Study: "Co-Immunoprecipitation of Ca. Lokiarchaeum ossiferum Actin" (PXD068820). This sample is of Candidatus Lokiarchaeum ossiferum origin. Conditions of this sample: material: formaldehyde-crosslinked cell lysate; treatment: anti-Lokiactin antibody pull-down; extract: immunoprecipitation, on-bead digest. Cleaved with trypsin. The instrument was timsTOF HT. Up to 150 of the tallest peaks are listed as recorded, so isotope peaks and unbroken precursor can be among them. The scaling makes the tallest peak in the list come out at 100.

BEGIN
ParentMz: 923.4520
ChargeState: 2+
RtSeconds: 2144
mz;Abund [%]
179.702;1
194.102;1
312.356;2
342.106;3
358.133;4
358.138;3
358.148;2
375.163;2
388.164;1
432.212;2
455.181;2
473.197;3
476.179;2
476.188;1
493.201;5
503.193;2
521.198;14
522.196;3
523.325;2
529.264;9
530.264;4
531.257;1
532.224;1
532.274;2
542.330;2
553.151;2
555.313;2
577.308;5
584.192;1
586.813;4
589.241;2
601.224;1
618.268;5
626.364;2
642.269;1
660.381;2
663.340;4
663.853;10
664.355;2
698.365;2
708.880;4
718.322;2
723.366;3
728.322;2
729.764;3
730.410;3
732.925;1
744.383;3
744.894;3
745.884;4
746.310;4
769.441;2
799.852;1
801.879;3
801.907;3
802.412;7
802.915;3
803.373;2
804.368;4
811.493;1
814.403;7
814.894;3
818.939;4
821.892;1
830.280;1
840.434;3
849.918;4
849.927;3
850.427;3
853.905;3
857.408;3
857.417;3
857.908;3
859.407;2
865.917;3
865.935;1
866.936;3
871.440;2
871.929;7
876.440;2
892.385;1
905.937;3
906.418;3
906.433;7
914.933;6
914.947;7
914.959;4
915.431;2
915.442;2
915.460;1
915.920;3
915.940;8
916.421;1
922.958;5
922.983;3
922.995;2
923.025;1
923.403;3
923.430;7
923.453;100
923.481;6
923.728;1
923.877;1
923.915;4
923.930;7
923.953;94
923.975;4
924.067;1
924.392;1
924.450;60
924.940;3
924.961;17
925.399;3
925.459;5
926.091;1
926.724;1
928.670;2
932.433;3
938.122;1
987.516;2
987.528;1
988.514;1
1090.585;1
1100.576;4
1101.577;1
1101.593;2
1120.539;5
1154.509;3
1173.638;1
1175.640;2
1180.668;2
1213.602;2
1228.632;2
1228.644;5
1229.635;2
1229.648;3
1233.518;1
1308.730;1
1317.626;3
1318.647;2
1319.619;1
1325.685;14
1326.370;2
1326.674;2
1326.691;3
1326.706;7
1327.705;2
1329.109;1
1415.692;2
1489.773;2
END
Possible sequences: {"DQNYPGAIAIHHPNVAE": "confident, 99%"}
Mods: none
Chemical formula: C81H120N24O26
Theoretical neutral mass: 1844.8806 Da
Intensity explained: 33%
Protein's organism: Achromobacter lyticus
Precursor neutral mass: 1844.889 Da
Peak labels: b3 (358.138) | y4 (432.212) | a4 (493.201) | b4-H2O (503.193) | b4 (521.198) | internal-PGAIAI (523.325) | y5 (529.264) | y5 isotope (530.264) | y11-H2O++ (577.308) | b5-NH3 (601.224) | y13++ (663.340) | y14++ (744.894) | b7 (746.310) | y15++ (801.907) | y7 (803.373) | b15++ (814.403) | b16++ (849.918) | b16++ isotope (850.427) | y16-NH3++ (857.417) | b8 (859.407) | y16++ (865.935) | precursor-NH3++ (914.933) | precursor-NH3++ isotope (915.431) | precursor++ (923.453) | y9 (987.516) | y9 isotope (988.514) | y10 (1100.576) | y10 isotope (1101.577) | y12 (1228.644) | y12 isotope (1229.648) | b12 (1317.626) | y13 (1325.685) | y13 isotope (1326.691) | y13 2nd isotope (1327.705)